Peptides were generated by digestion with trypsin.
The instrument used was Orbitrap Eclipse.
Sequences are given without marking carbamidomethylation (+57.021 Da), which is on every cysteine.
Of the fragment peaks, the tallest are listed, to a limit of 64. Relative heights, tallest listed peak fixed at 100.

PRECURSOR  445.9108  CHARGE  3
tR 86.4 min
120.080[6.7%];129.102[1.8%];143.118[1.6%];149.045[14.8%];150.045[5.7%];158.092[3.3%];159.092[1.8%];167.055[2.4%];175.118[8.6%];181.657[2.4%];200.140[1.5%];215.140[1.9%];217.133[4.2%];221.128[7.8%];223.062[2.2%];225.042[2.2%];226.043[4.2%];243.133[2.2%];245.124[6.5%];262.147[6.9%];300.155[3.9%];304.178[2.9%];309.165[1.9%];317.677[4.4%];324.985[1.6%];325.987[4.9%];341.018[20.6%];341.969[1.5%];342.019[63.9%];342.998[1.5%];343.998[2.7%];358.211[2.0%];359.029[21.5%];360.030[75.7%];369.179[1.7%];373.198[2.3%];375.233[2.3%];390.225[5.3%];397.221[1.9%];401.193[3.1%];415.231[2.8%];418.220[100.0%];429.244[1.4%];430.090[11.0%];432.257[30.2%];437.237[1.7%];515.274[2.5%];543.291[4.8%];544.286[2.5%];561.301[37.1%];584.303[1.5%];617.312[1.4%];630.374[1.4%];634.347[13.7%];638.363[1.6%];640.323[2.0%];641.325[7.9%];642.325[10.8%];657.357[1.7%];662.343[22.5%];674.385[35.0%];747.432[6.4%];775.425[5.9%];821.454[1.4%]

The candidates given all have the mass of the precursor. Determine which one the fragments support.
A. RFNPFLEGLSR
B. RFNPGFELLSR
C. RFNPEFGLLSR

RFNPFLEGLSR, option A.

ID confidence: 99%
Ions assigned: 120.080 F immonium | 158.092 y1-NH3 | 175.118 y1 | 215.140 LE-CO internal | 243.133 LE internal | 245.124 y2-NH3 | 300.155 LEG internal | 304.178 b2 | 358.211 y3-NH3 | 375.233 y3 | 390.225 a3 | 401.193 b3-NH3 | 415.231 y4-NH3 | 418.220 b3 | 432.257 y4 | 515.274 b4 | 543.291 y5-H2O | 561.301 y5 | 634.347 a5 | 657.357 y6-NH3 | 662.343 b5 | 674.385 y6 | 747.432 a6 | 775.425 b6 | 821.454 y7